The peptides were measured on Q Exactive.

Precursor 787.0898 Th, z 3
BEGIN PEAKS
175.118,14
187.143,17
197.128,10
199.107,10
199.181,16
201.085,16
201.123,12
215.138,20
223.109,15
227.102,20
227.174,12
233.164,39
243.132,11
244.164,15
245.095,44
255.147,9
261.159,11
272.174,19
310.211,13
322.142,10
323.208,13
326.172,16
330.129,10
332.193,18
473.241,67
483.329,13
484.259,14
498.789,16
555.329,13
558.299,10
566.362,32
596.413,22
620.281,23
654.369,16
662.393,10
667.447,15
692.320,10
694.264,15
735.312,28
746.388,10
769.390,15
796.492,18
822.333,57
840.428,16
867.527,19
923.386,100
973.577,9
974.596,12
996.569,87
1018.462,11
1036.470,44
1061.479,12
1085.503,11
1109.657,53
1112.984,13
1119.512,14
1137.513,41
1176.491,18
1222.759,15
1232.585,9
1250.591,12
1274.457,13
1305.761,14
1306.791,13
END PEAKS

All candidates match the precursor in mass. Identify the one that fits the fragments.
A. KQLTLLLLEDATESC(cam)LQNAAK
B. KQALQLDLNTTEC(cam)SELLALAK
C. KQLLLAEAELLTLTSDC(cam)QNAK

C: KQLLLAEAELLTLTSDC(cam)QNAK.

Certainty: firm, 99%
Explained peaks: y3 at 332.19, y5 at 620.28, y6 at 735.31, y7 at 822.33, y8 at 923.39, y9 at 1036.47, y10 at 1137.51, y11 at 1250.59, b4 at 483.33, b5 at 596.41, b6 at 667.45, b7 at 796.49, b8 at 867.53, b9 at 996.57, b9 2+ at 498.79, b10 at 1109.66, b10 2+ at 555.33, b12 2+ at 662.39, y2-NH3 at 201.12, y9-H2O at 1018.46, y10-H2O at 1119.51, y11-H2O at 1232.59, b4-H2O 2+ at 233.16, b12-H2O at 1305.76, int. LT-CO at 187.14, int. LT-H2O at 197.13, int. LL-CO at 199.18, int. AE at 201.09, int. LT at 215.14, int. LL at 227.17, int. EL at 243.13, int. EAE at 330.13